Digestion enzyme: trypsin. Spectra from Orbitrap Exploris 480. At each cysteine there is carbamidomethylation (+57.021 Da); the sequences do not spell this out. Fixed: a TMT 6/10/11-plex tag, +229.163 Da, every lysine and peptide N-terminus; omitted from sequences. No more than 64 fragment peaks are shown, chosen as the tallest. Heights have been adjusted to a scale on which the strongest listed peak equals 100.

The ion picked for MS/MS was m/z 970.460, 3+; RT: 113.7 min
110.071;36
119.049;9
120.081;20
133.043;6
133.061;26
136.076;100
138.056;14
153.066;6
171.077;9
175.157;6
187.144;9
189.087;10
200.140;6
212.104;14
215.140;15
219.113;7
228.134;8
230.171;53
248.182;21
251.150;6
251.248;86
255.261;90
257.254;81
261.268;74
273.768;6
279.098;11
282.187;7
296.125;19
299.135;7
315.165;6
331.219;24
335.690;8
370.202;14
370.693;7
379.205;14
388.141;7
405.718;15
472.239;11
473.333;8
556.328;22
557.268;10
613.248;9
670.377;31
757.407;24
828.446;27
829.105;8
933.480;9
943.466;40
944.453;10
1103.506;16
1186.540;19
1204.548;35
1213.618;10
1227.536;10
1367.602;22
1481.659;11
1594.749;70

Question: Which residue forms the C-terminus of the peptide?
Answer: Asparagine, written N.

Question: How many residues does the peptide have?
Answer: It contains 24 residues.

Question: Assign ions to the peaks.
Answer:
| m/z | ion |
|---|---|
| 133.061 | y1 |
| 296.125 | y2 |
| 331.219 | b1 |
| 556.328 | b3 |
| 670.377 | b4 |
| 757.407 | b5 |
| 828.446 | b6 |
| 943.466 | b7 |
| 1103.506 | b8 |
| 1204.548 | b9 |
| 1367.602 | b10 |
| 1481.659 | b11 |
| 1594.749 | b12 |
| 279.098 | y2-NH3 |
| 1186.540 | b9-H2O |
| 315.165 | NLS internal |
| 133.043 | immonium C(cam) |
| 136.076 | immonium Y |
| 230.171 | tag ion |

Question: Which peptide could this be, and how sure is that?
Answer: TPQNSADCTYNLSSTLTLTSTQYN
How sure: 0.99

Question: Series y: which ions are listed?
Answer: y1 and y2.